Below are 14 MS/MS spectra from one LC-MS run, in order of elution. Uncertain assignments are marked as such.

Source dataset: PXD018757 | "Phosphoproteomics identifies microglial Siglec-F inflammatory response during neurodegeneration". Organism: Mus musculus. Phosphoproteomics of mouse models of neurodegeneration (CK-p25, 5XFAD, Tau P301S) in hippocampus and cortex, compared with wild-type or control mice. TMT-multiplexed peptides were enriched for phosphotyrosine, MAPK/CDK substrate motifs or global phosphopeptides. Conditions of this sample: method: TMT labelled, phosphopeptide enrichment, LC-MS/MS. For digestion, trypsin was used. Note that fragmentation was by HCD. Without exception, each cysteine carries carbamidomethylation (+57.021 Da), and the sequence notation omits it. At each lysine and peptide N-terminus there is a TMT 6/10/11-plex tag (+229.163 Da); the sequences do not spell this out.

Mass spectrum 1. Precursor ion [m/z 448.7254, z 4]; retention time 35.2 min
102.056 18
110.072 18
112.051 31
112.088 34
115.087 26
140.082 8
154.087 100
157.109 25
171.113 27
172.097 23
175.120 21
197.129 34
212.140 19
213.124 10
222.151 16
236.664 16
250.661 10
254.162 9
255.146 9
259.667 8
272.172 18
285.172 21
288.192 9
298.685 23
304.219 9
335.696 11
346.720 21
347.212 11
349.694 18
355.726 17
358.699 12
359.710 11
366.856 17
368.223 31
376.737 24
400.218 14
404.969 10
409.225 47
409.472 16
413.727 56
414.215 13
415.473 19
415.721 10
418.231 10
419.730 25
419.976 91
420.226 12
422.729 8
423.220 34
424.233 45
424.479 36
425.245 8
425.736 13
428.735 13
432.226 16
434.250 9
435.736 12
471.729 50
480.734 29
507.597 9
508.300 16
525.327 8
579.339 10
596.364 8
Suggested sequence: GRGS(+79.97)EEDRAPRPR
Estimated confidence: 0.99
Also possible: none close
Formula: C66[13C]4H120N26[15N]O26P
Mass error: -0.8 ppm
Cleavages seen: 8 of 12
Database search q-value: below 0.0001
Source protein: Secretogranin-1 (Chgb, P16014)
Location: 362-374
Taxon: Mus musculus
Identified fragments: 175.120 (y(1)); 272.172 (y(2)); 525.327 (y(4)); 596.364 (y(5)); 298.685 (y(5)++); 376.737 (y(6)++); 434.250 (y(7)++); 222.151 (b(2)++); 250.661 (b(3)++); 157.109 (y(1)-H2O); 254.162 (y(2)-H2O); 255.146 (y(2)-NH3); 508.300 (y(4)-NH3); 579.339 (y(5)-NH3); 368.223 (y(6)-NH3++); 425.245 (y(7)-H2O++); 425.736 (y(7)-NH3++); 285.172 (b(4)-H3PO4++); 349.694 (b(5)-H3PO4++); 414.215 (b(6)-H3PO4++); 471.729 (b(7)-H3PO4++); 424.233 (parent-H3PO4++++); 102.056 (E immonium); 112.088 (R-NH3 immonium); 424.479 (parent-H3PO4++++ iso1)

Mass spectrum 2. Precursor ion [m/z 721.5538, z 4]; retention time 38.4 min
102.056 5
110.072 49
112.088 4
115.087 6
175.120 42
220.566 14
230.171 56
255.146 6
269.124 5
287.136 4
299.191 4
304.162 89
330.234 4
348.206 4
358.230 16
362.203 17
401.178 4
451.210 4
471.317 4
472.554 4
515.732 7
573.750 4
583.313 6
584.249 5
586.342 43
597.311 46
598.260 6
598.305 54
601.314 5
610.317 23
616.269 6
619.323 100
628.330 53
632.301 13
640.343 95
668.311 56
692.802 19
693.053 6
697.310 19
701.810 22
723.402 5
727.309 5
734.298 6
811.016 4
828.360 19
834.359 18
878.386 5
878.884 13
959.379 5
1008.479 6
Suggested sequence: QLDHESDDADREDEERS(+79.97)QDER
Estimated confidence: 0.85
Also possible: anything else 0.15
Formula: C106[13C]4H173N35[15N]O53P
Mass error: +2.4 ppm
Cleavages seen: 7 of 20
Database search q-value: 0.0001
Source protein: DmX-like protein 2 (Dmxl2, Q8BPN8)
Location: 418-438
Taxon: Mus musculus
Identified fragments: 175.120 (y(1)); 304.162 (y(2)); 358.230 (b(1)); 471.317 (b(2)); 586.342 (b(3)); 723.402 (b(4)); 362.203 (b(4)++); 878.386 (b(13)++); 287.136 (y(2)-NH3); 401.178 (y(3)-H2O); 616.269 (y(5)-H3PO4); 451.210 (y(7)-H3PO4++); 515.732 (y(8)-H3PO4++); 330.234 (a(1)); 102.056 (E immonium); 110.072 (H immonium); 112.088 (R-NH3 immonium); 230.171 (intact tag)

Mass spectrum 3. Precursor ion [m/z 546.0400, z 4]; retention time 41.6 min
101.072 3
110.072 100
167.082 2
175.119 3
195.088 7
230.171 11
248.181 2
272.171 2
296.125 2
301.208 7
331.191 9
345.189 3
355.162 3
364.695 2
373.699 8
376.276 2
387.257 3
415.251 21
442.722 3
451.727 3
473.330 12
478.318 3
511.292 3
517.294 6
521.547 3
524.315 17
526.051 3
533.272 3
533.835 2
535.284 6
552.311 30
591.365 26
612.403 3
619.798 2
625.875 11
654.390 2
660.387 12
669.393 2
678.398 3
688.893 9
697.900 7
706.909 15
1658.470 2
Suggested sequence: ANHHGSS(+79.97)PEQVVRPK
Estimated confidence: 0.98
Also possible: none close
Formula: C85[13C]8H152N27[15N]2O29P
Mass error: +2.4 ppm
Cleavages seen: 9 of 14
Source protein: E3 ubiquitin-protein ligase Praja-2 (Pja2, Q80U04)
Location: 300-314
Taxon: Mus musculus
Identified fragments: 376.276 (y(1)); 473.330 (y(2)); 478.318 (y(6)++); 591.365 (y(8)++); 301.208 (b(1)); 415.251 (b(2)); 552.311 (b(3)); 345.189 (b(4)++); 373.699 (b(5)++); 612.403 (y(3)-NH3); 533.835 (y(7)-H2O++); 625.875 (y(9)-H3PO4++); 669.393 (y(10)-H3PO4++); 697.900 (y(11)-H3PO4++); 535.284 (b(3)-NH3); 364.695 (b(5)-H2O++); 451.727 (b(7)-H3PO4++); 387.257 (a(2)); 524.315 (a(3)); 521.547 (parent-H3PO4++++); 195.088 (internal-HG); 355.162 (internal-PEQ); 101.072 (Q immonium); 110.072 (H immonium); 230.171 (intact tag)

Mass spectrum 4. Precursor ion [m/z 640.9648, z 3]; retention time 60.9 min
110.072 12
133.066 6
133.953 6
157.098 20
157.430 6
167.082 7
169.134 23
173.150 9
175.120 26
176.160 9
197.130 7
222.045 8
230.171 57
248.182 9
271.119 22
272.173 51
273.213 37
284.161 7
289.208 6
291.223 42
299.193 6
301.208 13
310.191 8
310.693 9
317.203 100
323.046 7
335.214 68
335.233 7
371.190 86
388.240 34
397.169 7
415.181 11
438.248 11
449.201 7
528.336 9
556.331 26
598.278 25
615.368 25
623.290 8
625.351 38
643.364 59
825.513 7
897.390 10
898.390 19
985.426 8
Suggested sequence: ASPASPVSPSDCPS(+79.97)PR
Estimated confidence: 0.98
Also possible: none close
Formula: C74[13C]4H127N21[15N]O30PS
Mass error: +3.9 ppm
Cleavages seen: 6 of 15
Source protein: SAM and SH3 domain-containing protein 1 (Sash1, P59808)
Location: 1007-1022
Taxon: Mus musculus
Identified fragments: 175.120 (y(1)); 272.173 (y(2)); 301.208 (b(1)); 388.240 (b(2)); 556.331 (b(4)); 643.364 (b(5)); 438.248 (y(4)-H3PO4); 598.278 (y(5)-H3PO4); 897.390 (y(8)-H3PO4); 449.201 (y(8)-H3PO4++); 625.351 (b(5)-H2O); 273.213 (a(1)); 528.336 (a(4)); 615.368 (a(5)); 284.161 (internal-SPV); 230.171 (intact tag)

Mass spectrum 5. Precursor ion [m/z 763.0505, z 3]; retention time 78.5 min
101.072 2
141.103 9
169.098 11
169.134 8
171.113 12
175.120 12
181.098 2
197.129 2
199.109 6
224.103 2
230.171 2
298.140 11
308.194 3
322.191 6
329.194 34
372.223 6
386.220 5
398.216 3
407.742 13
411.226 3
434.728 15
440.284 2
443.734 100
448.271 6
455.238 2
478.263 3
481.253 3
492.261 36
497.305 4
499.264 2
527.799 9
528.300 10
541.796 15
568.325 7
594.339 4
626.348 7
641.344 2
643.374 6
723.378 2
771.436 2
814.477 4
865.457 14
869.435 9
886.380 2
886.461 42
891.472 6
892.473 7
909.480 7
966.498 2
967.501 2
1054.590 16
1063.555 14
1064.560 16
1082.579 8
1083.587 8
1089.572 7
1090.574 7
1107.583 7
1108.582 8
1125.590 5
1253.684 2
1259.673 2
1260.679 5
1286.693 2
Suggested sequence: RAGEQDPVPTPAELTS(+79.97)PGR
Estimated confidence: 0.90
Also possible: RAGEQDPVPTPAELT(+79.97)SPGR 0.05
The fragments leave the site open.
Formula: C91[13C]4H157N27[15N]O35P
Mass error: +3.9 ppm
Cleavages seen: 7 of 18
Source protein: Sorbin and SH3 domain-containing protein 1 (Sorbs1, Q62417)
Location: 170-188
Taxon: Mus musculus
Identified fragments, taking the likeliest candidate: 175.120 (y(1)); 329.194 (y(3)); 643.374 (b(4)); 322.191 (b(4)++); 771.436 (b(5)); 386.220 (b(5)++); 886.461 (b(6)); 443.734 (b(6)++); 492.261 (b(7)++); 1082.579 (b(8)); 541.796 (b(8)++); 398.216 (y(4)-H3PO4); 499.264 (y(5)-H3PO4); 909.480 (y(9)-H3PO4); 1107.583 (y(11)-H3PO4); 440.284 (b(2)-NH3); 497.305 (b(3)-NH3); 626.348 (b(4)-NH3); 869.435 (b(6)-NH3); 434.728 (b(6)-H2O++); 1054.590 (a(8)); 141.103 (internal-PA-CO); 169.098 (internal-PA); 169.134 (internal-PV-CO); 171.113 (internal-PT-CO); 181.098 (internal-PT-H2O); 197.129 (internal-PV); 199.109 (internal-PT); 298.140 (internal-PAE); 411.226 (internal-PAEL); 101.072 (Q immonium); 230.171 (intact tag); 1083.587 (b(8) iso1); 1108.582 (y(11)-H3PO4 iso1)

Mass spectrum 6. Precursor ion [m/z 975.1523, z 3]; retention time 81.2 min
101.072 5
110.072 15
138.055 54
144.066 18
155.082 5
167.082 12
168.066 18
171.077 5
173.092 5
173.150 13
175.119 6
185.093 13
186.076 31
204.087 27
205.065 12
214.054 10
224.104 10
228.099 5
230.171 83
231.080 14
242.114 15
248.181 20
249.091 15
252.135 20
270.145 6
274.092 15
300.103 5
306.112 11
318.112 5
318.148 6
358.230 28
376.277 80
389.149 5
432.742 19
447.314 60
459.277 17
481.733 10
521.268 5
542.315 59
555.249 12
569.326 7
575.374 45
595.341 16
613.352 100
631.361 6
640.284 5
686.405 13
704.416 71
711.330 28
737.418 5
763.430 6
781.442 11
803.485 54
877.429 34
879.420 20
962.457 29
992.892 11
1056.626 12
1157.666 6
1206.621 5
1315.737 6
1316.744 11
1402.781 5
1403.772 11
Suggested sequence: QTT(+79.97)APATM(+15.99)STAASGTTM(+15.99)GLVEQAK
Estimated confidence: 0.85
Also possible: anything else 0.15
Formula: C112[13C]8H206N29[15N]2O46PS2
Mass error: +7.8 ppm
Cleavages seen: 9 of 23
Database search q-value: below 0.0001
Source protein: Calcium/calmodulin-dependent protein kinase type II subunit beta (Camk2b, P28652)
Location: 319-342
Taxon: Mus musculus
Identified fragments: 376.277 (y(1)); 447.314 (y(2)); 575.374 (y(3)); 704.416 (y(4)); 803.485 (y(5)); 358.230 (b(1)); 459.277 (b(2)); 711.330 (b(4)); 879.420 (b(6)); 686.405 (y(4)-H2O); 1056.626 (y(8)-CH4SO); 1315.737 (y(11)-CH4SO); 1402.781 (y(12)-CH4SO); 542.315 (b(3)-H3PO4); 613.352 (b(4)-H3PO4); 781.442 (b(6)-H3PO4); 962.457 (b(7)-H2O); 155.082 (internal-AT-H2O); 173.092 (internal-AT); 205.065 (internal-M(+15.99)G); 231.080 (internal-TM(+15.99)-H2O); 249.091 (internal-TM(+15.99)); 252.135 (internal-PAT-H2O); 270.145 (internal-PAT); 306.112 (internal-TM(+15.99)G); 318.148 (internal-M(+15.99)GL); 101.072 (Q immonium); 230.171 (intact tag)

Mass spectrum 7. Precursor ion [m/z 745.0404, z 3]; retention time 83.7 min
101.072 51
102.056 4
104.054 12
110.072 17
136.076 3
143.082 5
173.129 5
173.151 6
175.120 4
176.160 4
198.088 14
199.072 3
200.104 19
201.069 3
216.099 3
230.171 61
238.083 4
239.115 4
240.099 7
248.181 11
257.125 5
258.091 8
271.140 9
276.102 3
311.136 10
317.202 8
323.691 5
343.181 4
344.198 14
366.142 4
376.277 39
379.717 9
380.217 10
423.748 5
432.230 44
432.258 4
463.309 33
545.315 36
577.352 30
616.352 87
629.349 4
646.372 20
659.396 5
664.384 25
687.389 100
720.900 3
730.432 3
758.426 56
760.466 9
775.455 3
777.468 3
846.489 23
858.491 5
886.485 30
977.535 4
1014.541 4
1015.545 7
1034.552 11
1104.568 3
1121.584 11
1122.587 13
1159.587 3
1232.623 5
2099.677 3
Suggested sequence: SDIAAAQQSGMS(+79.97)LSNSK
Estimated confidence: 0.98
Also possible: none close
Formula: C83[13C]8H156N23[15N]2O35PS
Mass error: +5.8 ppm
Cleavages seen: 13 of 16
Source protein: Septin 8 (Septin8, B1AQZ0)
Location: 431-447
Taxon: Mus musculus
Identified fragments: 376.277 (y(1)); 463.309 (y(2)); 577.352 (y(3)); 664.384 (y(4)); 777.468 (y(5)); 317.202 (b(1)); 432.230 (b(2)); 545.315 (b(3)); 616.352 (b(4)); 687.389 (b(5)); 758.426 (b(6)); 886.485 (b(7)); 1014.541 (b(8)); 646.372 (y(4)-H2O); 323.691 (y(4)-H2O++); 846.489 (y(6)-H3PO4); 423.748 (y(6)-H3PO4++); 977.535 (y(7)-H3PO4); 1034.552 (y(8)-H3PO4); 1121.584 (y(9)-H3PO4); 659.396 (a(5)); 730.432 (a(6)); 858.491 (a(7)); 143.082 (internal-AA); 198.088 (internal-QS-H2O); 200.104 (internal-AQ); 216.099 (internal-QS); 257.125 (internal-QQ); 258.091 (internal-SGM-H2O); 271.140 (internal-AAQ); 276.102 (internal-SGM); 101.072 (Q immonium); 104.054 (M immonium); 230.171 (intact tag); 1122.587 (y(9)-H3PO4 iso1)

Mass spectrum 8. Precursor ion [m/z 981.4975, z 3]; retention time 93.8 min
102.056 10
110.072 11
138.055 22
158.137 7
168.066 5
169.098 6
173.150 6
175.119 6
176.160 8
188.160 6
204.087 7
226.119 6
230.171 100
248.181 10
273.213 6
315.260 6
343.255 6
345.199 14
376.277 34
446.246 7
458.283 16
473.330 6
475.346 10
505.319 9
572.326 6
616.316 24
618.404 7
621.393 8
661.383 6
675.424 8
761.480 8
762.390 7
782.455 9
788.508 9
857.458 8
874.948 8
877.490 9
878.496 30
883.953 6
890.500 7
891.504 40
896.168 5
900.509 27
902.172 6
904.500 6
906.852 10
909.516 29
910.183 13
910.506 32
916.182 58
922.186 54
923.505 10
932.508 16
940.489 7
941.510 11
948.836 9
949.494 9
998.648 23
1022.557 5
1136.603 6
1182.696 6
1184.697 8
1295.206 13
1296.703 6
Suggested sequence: LDNVGETRS(+79.97)PQDRS(+79.97)PILAEVK
Estimated confidence: 0.85
Also possible: LDNVGET(+79.97)RSPQDRS(+79.97)PILAEVK 0.15
The fragments leave the site open.
Formula: C114[13C]8H208N32[15N]2O45P2
Mass error: -0.4 ppm
Cleavages seen: 10 of 20
Source protein: Voltage-gated delayed rectifier potassium channel KCNH1 (Kcnh1, Q60603)
Location: 891-911
Taxon: Mus musculus
Identified fragments, taking the likeliest candidate: 376.277 (y(1)); 475.346 (y(2)); 675.424 (y(4)); 788.508 (y(5)); 998.648 (y(7)); 661.383 (y(9)++); 343.255 (b(1)); 458.283 (b(2)); 572.326 (b(3)); 857.458 (b(6)); 782.455 (y(12)-H3PO4++); 940.489 (b(7)-H2O); 762.390 (b(12)-H3PO4++); 315.260 (a(1)); 948.836 (parent-H3PO4+++); 102.056 (E immonium); 230.171 (intact tag)

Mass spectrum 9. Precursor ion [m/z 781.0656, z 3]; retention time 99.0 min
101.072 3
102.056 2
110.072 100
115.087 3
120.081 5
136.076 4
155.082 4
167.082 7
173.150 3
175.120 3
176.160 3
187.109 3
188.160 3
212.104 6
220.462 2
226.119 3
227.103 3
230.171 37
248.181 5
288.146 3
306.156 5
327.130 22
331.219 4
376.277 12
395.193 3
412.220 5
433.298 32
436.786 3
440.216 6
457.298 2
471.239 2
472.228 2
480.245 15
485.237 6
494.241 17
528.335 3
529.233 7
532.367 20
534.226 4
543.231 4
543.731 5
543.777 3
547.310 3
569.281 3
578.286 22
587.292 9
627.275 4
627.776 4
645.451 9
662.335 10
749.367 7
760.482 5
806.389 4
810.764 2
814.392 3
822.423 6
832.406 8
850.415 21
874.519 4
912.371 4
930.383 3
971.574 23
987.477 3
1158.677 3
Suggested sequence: TFS(+79.97)DSTHVSVPNDIVGK
Estimated confidence: 0.80
Also possible: TFSDS(+79.97)THVSVPNDIVGK 0.10; T(+79.97)FSDSTHVSVPNDIVGK 0.05
The fragments leave the site open.
Identified fragments, taking the likeliest candidate: 376.277 (y(1)); 433.298 (y(2)); 532.367 (y(3)); 645.451 (y(4)); 760.482 (y(5)); 874.519 (y(6)); 971.574 (y(7)); 331.219 (b(1)); 543.231 (b(7)++); 547.310 (b(3)-H3PO4); 627.275 (b(3)-H2O); 662.335 (b(4)-H3PO4); 749.367 (b(5)-H3PO4); 850.415 (b(6)-H3PO4); 930.383 (b(6)-H2O); 987.477 (b(7)-H3PO4); 494.241 (b(7)-H3PO4++); 534.226 (b(7)-H2O++); 543.777 (b(8)-H3PO4++); 587.292 (b(9)-H3PO4++); 187.109 (internal-VS); 212.104 (internal-PN); 327.130 (internal-PND); 440.216 (internal-PNDI); 110.072 (H immonium); 120.081 (F immonium); 230.171 (intact tag); 543.731 (b(7)++ iso1)

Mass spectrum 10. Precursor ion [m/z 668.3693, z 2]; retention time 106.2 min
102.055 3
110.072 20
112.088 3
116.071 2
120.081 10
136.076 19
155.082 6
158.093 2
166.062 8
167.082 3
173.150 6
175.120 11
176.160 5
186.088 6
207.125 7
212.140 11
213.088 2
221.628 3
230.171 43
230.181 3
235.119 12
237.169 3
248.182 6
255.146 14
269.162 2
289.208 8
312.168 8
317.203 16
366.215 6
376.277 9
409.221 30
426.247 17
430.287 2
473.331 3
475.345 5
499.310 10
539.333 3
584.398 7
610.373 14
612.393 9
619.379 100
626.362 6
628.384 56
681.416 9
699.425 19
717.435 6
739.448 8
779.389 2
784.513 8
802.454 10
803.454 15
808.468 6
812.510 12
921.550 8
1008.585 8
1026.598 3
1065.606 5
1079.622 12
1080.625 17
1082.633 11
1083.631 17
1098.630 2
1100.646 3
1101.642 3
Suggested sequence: SLS(+79.97)LSLPGPR
Estimated confidence: 0.99
Also possible: none close
Formula: C53[13C]4H100N14[15N]O19P
Mass error: +5.9 ppm
Cleavages seen: 7 of 9
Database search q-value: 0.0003
Source protein: 3',5'-cyclic-AMP phosphodiesterase 4A (Pde4a, O89084)
Location: 11-20
Taxon: Mus musculus
Identified fragments: 175.120 (y(1)); 426.247 (y(4)); 539.333 (y(5)); 626.362 (y(6)); 739.448 (y(7)); 317.203 (b(1)); 430.287 (b(2)); 158.093 (y(1)-NH3); 255.146 (y(2)-NH3); 312.168 (y(3)-NH3); 409.221 (y(4)-NH3); 808.468 (y(8)-H3PO4); 921.550 (y(9)-H3PO4); 499.310 (b(3)-H3PO4); 612.393 (b(4)-H3PO4); 699.425 (b(5)-H3PO4); 779.389 (b(5)-H2O); 812.510 (b(6)-H3PO4); 289.208 (a(1)); 619.379 (parent-H3PO4++); 155.082 (internal-PG); 112.088 (R-NH3 immonium); 230.171 (intact tag)

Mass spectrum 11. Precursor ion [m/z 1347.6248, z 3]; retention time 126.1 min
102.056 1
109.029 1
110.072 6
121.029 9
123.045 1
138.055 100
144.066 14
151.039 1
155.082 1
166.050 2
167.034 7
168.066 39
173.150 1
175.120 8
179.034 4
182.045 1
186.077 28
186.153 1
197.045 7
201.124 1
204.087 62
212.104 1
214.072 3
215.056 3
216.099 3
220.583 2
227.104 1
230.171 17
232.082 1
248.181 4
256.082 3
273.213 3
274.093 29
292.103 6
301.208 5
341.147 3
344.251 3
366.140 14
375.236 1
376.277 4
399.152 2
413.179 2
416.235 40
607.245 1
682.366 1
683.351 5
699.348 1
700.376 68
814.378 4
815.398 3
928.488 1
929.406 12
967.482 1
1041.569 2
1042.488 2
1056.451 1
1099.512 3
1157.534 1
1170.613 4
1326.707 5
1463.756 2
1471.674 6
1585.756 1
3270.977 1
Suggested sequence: ADPGEDDLGGTVDIVES(+79.97)EPENEHGVELLDPNNSIR
Estimated confidence: 0.95
Also possible: ADPGEDDLGGT(+79.97)VDIVESEPENEHGVELLDPNNSIR 0.05
The fragments leave the site open.
Formula: C163[13C]4H264N44[15N]O69P
Mass error: +3.7 ppm
Cleavages seen: 17 of 34
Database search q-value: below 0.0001
Source protein: Zinc finger X-chromosomal protein (Zfx, P17012)
Location: 253-287
Taxon: Mus musculus
Identified fragments, taking the likeliest candidate: 175.120 (y(1)); 375.236 (y(3)); 700.376 (y(6)); 815.398 (y(7)); 928.488 (y(8)); 1041.569 (y(9)); 1170.613 (y(10)); 1326.707 (y(12)); 1463.756 (y(13)); 301.208 (b(1)); 416.235 (b(2)); 699.348 (b(5)); 814.378 (b(6)); 929.406 (b(7)); 1042.488 (b(8)); 1099.512 (b(9)); 1471.674 (b(13)); 682.366 (y(6)-H2O); 683.351 (y(6)-NH3); 273.213 (a(1)); 216.099 (internal-GGT); 341.147 (internal-PEN); 399.152 (internal-DPGE); 413.179 (internal-PNNS); 607.245 (internal-PENEH); 102.056 (E immonium); 110.072 (H immonium); 230.171 (intact tag)

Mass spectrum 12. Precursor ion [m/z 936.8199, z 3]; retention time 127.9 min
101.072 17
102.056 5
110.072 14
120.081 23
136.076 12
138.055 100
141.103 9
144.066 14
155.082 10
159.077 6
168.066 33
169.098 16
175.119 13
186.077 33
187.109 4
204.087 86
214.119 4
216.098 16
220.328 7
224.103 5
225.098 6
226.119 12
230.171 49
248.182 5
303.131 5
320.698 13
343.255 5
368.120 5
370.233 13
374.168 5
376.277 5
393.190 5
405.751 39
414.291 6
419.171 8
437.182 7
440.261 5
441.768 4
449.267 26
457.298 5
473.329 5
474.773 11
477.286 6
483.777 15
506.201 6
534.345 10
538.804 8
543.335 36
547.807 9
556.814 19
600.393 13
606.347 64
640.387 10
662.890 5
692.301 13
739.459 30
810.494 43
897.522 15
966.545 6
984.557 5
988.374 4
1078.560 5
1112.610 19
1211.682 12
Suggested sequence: LAEPVASSQVLIVAAAAPTSPDHS(+79.97)PA
Estimated confidence: 0.60
Also possible: LAEPVASSQVLIVAAAAPTS(+79.97)PDHSPA 0.35
The fragments leave the site open.
Source protein: Voltage-dependent calcium channel beta subunit-associated regulatory protein (Cbarp, Q66L44)
Location: 673-698
Taxon: Mus musculus
Identified fragments, taking the likeliest candidate: 187.109 (y(2)); 988.374 (y(9)); 343.255 (b(1)); 414.291 (b(2)); 543.335 (b(3)); 640.387 (b(4)); 739.459 (b(5)); 810.494 (b(6)); 897.522 (b(7)); 984.557 (b(8)); 1112.610 (b(9)); 1211.682 (b(10)); 169.098 (y(2)-H2O); 393.190 (y(4)-H3PO4); 692.301 (y(7)-H3PO4); 966.545 (b(8)-H2O); 214.119 (internal-AAA); 303.131 (internal-SSQ); 374.168 (internal-ASSQ); 437.182 (internal-SPDH); 101.072 (Q immonium); 102.056 (E immonium); 110.072 (H immonium); 230.171 (intact tag)

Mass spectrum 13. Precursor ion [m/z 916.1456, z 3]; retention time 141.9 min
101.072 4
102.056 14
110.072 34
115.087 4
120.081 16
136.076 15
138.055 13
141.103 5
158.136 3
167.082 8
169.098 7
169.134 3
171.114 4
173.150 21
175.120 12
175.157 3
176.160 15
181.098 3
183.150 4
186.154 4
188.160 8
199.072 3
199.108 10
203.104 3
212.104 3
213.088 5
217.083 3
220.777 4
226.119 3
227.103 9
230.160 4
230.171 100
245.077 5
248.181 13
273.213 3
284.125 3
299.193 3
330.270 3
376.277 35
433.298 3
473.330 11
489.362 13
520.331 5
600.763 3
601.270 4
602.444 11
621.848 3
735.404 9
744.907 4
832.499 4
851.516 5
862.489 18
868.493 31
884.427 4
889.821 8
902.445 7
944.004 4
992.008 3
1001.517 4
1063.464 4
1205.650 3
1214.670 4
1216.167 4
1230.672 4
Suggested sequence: S(+79.97)NENLDKIDM(+15.99)SLDDIIK
Estimated confidence: 0.60
Also possible: SNENLDKIDM(+15.99)S(+79.97)LDDIIK 0.30
The fragments leave the site open.
Source protein: UAP56-interacting factor (Fyttd1, Q91Z49)
Location: 23-39
Taxon: Mus musculus
Identified fragments, taking the likeliest candidate: 376.277 (y(1)); 489.362 (y(2)); 602.444 (y(3)); 832.499 (y(5)); 1230.672 (y(9)-CH4SO); 884.427 (b(6)-H3PO4); 735.404 (b(9)-H3PO4++); 102.056 (E immonium); 230.171 (intact tag)

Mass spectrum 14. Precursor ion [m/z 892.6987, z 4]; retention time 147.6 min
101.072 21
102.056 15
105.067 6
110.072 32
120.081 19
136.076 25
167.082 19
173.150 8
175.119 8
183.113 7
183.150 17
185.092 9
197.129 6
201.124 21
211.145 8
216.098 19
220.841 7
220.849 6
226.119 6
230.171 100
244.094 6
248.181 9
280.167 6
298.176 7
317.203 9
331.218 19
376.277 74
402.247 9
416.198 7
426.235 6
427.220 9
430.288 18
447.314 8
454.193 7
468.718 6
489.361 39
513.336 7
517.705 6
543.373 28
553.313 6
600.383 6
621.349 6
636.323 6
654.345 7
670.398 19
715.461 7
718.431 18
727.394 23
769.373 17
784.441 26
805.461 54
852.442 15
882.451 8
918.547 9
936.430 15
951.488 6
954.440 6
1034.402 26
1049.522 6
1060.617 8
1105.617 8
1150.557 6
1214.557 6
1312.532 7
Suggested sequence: SYS(+79.97)SSSGSLM(+15.99)PSLENLDLSQVAAISNDLK
Estimated confidence: 0.30
Also possible: SYSS(+79.97)SSGSLM(+15.99)PSLENLDLSQVAAISNDLK 0.20; SYSSS(+79.97)SGSLM(+15.99)PSLENLDLSQVAAISNDLK 0.20; SYSSSS(+79.97)GSLM(+15.99)PSLENLDLSQVAAISNDLK 0.15; anything else 0.15
The fragments leave the site open.
Source protein: Neurofilament light polypeptide (Nefl, P08551)
Location: 56-84
Taxon: Mus musculus
Identified fragments, taking the likeliest candidate: 376.277 (y(1)); 489.361 (y(2)); 718.431 (y(4)); 805.461 (y(5)); 918.547 (y(6)); 1060.617 (y(8)); 317.203 (b(1)); 1312.532 (b(10)); 636.323 (b(4)-H3PO4); 954.440 (b(8)-H3PO4); 1034.402 (b(8)-H2O); 1214.557 (b(10)-H3PO4); 280.167 (internal-PSL-H2O); 298.176 (internal-PSL); 427.220 (internal-PSLE); 654.345 (internal-PSLENL); 101.072 (Q immonium); 102.056 (E immonium); 136.076 (Y immonium); 230.171 (intact tag)